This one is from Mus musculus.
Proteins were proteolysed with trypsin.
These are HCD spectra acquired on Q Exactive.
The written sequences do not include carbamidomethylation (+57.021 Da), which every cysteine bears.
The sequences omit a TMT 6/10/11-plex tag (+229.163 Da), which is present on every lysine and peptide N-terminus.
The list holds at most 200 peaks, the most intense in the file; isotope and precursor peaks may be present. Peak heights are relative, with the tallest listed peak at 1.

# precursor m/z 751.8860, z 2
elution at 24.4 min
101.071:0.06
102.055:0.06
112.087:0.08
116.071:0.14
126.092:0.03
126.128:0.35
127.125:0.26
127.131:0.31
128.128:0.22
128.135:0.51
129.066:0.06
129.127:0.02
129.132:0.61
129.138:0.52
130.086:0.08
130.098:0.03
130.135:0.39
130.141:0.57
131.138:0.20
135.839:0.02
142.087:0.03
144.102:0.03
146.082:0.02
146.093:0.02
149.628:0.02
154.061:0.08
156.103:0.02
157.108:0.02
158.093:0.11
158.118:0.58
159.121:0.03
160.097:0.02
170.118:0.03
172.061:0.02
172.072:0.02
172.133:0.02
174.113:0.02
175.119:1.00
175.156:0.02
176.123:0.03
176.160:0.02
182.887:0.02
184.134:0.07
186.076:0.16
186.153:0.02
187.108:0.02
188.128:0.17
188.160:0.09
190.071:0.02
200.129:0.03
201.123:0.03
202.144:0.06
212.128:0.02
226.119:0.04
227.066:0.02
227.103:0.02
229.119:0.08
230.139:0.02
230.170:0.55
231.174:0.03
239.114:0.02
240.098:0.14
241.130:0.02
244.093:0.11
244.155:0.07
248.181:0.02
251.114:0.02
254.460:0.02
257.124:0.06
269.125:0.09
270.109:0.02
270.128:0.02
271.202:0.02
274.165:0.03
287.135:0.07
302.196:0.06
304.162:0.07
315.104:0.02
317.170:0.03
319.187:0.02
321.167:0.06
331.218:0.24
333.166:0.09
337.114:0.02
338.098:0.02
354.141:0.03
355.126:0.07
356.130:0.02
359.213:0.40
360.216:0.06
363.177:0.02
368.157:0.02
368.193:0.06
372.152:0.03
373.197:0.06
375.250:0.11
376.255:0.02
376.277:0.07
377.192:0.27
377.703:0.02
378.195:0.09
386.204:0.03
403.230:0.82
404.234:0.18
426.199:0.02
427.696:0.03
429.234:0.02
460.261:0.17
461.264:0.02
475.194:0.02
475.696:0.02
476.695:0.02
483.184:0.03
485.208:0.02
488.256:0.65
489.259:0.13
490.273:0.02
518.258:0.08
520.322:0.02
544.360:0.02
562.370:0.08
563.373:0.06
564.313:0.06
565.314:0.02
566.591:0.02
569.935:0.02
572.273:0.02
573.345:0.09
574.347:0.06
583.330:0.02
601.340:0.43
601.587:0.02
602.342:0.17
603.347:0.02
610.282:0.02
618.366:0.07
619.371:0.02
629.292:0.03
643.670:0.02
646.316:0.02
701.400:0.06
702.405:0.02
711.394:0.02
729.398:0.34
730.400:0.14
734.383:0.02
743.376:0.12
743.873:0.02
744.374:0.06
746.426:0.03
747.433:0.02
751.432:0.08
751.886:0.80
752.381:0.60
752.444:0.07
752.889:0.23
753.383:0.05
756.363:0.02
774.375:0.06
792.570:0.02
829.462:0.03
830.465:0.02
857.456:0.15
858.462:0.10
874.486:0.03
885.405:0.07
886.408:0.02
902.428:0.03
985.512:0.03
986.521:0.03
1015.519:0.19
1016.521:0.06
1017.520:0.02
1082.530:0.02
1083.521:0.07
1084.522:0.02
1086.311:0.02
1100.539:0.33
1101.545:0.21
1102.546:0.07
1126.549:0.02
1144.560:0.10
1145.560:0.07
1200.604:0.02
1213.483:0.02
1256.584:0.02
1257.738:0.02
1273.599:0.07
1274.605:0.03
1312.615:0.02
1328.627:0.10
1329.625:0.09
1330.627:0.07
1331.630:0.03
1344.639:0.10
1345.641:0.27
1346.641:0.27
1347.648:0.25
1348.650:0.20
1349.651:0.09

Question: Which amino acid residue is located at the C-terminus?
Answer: Residue: arginine (R).

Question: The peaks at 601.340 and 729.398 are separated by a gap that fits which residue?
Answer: They sit 128.058 apart, and that matches glutamine (Q) (residue mass 128.059).

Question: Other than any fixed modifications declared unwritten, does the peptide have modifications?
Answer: Negative.

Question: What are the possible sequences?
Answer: EELQQQDVER
Confidence: 99%

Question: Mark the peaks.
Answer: 175.119 y1; 403.230 y3; 751.886 parent++; 488.256 b2; 129.132 reporter ion; 752.381 parent++ 13C; 130.141 reporter ion; 230.170 whole tag; 129.138 reporter ion; 128.135 reporter ion; 601.340 b3; 359.213 b1; 130.135 reporter ion; 126.128 reporter ion; 729.398 b4; 1100.539 b7; 127.131 reporter ion; 127.125 reporter ion; 331.218 a1; 752.889 parent++ 13C2; 128.128 reporter ion; 1101.545 b7 13C; 131.138 reporter ion; 1015.519 y8; 404.234 y3 13C; 460.261 a2; 602.342 b3 13C; 857.456 b5; 730.400 b4 13C; 489.259 b2 13C; 743.376 parent-NH3++; 158.093 y1-NH3; 244.093 int(QD); 1144.560 y9; 858.462 b5 13C; 573.345 a3; 112.087 R-NH3 immonium; 518.258 y4; 229.119 int(VE); 1145.560 y9 13C; 304.162 y2; 885.405 y7-NH3; 287.135 y2-NH3; 1102.546 b7 13C2; 1083.521 b7-NH3; 257.124 int(QQ); 360.216 b1 13C; 101.071 Q immonium; 701.400 a4; 102.055 E immonium; 574.347 a3 13C; 1016.521 y8 13C; 774.375 y6; 176.123 y1 13C; 372.152 int(QQD); 386.204 y3-NH3; 829.462 a5; 629.292 y5-NH3; 201.123 int(VE-CO); 902.428 y7; 986.521 b6 13C; 985.512 b6; 231.174 whole tag 13C; 743.873 parent-NH3++ 13C; 461.264 a2 13C; 1082.530 b7-H2O; 603.347 b3 13C2; 129.127 reporter ion; 583.330 b3-H2O; 1084.522 b7-NH3 13C; 886.408 y7-NH3 13C; 702.405 a4 13C; 646.316 y5; 1126.549 y9-H2O; 830.465 a5 13C; 711.394 b4-H2O; 1017.520 y8 13C2; 157.108 y1-H2O; 756.363 y6-H2O